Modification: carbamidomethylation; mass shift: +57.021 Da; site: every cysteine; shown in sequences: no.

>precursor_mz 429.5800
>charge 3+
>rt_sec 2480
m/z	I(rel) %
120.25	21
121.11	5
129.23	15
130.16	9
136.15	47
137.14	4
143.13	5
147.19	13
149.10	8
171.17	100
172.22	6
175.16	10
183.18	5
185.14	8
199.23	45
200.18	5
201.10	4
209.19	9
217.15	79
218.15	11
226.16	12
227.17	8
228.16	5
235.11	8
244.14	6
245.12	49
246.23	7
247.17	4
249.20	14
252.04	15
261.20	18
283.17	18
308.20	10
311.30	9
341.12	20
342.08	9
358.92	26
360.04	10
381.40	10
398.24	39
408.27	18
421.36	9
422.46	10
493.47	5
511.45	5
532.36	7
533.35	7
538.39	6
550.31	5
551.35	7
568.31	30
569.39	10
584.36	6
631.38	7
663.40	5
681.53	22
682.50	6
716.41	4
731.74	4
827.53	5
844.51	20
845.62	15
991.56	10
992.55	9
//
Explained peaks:
m/z 120.25: immonium F
m/z 129.23: y1-H2O
m/z 136.15: immonium Y
m/z 147.19: y1
m/z 171.17: a2
m/z 199.23: b2
m/z 244.14: y2-NH3
m/z 261.20: y2
m/z 341.12: y6(2+)
m/z 398.24: y3
m/z 511.45: y4
m/z 551.35: y5-NH3
m/z 568.31: y5
m/z 569.39: y5 M+1
m/z 681.53: y6
m/z 682.50: y6 M+1
m/z 827.53: y7-NH3
m/z 844.51: y7
m/z 991.56: y8
Ranked matches:
1. VVPFYIGLHNK (confidence 99%)
Elemental formula: C63H95N15O14 | Precursor error: -0.1 ppm | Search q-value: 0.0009 | Precursor neutral mass: 1285.718 Da | Residues whose order the peaks leave open: none

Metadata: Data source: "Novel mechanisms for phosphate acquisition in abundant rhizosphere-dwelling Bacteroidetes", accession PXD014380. Species of origin: Flavobacterium sp. 316. The study asks how rhizosphere Flavobacterium acquire phosphorus. The model strain Flavobacterium johnsoniae DSM2064 was grown in triplicate cultures in minimal medium with replete or deplete phosphate, and proteins were analysed by label-free shotgun proteomics. Sample conditions: strain: DSM2064 (UW101); treatment: phosphate replete; dose: 1.4 mM KH2PO4; medium: Minimal A medium with glucose. Digested with trypsin. Mass spectrometer used: Orbitrap Fusion ETD. Expect fragment mass errors of up to 0.5 m/z.